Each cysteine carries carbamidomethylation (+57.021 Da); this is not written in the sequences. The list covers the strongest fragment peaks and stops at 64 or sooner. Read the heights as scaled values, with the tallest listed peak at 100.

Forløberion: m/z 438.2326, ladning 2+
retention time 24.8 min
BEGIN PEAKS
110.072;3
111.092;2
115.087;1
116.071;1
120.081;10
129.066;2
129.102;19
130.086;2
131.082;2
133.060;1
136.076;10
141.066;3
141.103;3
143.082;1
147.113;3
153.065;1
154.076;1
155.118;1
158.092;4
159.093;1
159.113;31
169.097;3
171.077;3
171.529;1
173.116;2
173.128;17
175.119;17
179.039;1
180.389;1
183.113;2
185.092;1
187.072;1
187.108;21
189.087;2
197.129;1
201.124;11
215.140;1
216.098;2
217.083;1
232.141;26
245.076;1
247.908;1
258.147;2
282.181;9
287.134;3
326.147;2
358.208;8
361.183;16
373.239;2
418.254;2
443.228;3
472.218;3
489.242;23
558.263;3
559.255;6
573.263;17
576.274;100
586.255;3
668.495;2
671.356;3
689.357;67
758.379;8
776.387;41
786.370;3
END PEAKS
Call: VSLSQEGR, confident, 99%
Chemical formula: C35H62N12O14 | Matched intensity: 74% | From protein: Cytosolic acyl coenzyme A thioester hydrolase (ACOT7, O00154) | Residues: 333-340 | Stretches of unproven order: none
Annotation: 576.27 [y5], 689.36 [y6], 776.39 [y7], 159.11 [a2], 232.14 [y2], 489.24 [y4], 187.11 [b2], 175.12 [y1], 173.13 [internal SL-CO], 361.18 [y3], 201.12 [internal SL], 282.18 [b3-H2O], 758.38 [y7-H2O], 158.09 [y1-NH3], 558.26 [y5-H2O], 472.22 [y4-NH3], 169.10 [b2-H2O], 216.10 [internal SQ], 183.11 [internal SL-H2O], 187.07 [internal EG]

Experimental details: Taxon: Homo sapiens. Peptides were fragmented with HCD.